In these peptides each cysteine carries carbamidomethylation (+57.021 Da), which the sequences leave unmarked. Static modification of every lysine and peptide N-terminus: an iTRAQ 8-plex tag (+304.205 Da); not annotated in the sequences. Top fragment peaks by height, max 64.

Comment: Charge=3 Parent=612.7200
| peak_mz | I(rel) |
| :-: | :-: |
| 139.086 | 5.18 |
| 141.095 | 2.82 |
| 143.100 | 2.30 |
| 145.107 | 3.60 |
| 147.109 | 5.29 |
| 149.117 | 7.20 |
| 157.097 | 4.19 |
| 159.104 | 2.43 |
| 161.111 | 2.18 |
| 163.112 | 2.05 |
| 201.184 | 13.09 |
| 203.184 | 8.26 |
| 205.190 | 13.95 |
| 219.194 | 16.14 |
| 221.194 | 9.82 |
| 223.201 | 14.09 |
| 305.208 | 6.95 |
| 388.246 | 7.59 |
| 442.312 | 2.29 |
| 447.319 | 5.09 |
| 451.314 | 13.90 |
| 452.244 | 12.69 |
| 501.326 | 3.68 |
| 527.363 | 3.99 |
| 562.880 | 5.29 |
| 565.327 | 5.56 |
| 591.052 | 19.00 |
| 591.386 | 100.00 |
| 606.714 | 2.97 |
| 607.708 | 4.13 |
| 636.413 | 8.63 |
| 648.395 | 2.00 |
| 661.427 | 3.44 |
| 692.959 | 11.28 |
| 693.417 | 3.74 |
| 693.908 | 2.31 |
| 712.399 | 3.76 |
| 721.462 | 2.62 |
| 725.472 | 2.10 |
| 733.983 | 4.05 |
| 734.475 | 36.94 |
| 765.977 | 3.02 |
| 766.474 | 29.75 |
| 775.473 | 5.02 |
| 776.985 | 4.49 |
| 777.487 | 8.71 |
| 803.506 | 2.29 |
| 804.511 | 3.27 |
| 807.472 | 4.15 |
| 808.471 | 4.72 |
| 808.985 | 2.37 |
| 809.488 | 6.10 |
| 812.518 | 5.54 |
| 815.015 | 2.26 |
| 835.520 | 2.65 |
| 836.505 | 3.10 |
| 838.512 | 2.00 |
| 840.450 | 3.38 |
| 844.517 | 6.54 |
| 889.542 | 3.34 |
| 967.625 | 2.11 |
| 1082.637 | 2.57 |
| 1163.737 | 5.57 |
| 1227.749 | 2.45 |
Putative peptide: M[Oxidation]IFAGIKK 50% / M[Oxidation]IFAGLKK 50%
Leucine and isoleucine cannot be told apart here.
Peaks accounted for for the leading candidate: [(451.31, "y1"), (442.31, "y2^2"), (527.36, "y4^2"), (562.88, "y5^2"), (636.41, "y6^2"), (692.96, "y7^2"), (452.24, "b1"), (565.33, "b2"), (712.40, "b3"), (840.45, "b5"), (693.42, "b7^2"), (501.33, "b2-CH4SO"), (648.40, "b3-CH4SO"), (889.54, "b6-CH4SO"), (591.39, "prec-CH4SO^3"), (606.71, "prec-H2O^3"), (305.21, "tag ion")]

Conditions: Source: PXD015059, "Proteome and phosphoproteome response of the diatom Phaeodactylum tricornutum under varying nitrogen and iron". Source species: Phaeodactylum tricornutum. Conditions of this sample: material: cells. The peptides come from proteins digested with trypsin. MS instrument: LTQ Orbitrap Velos.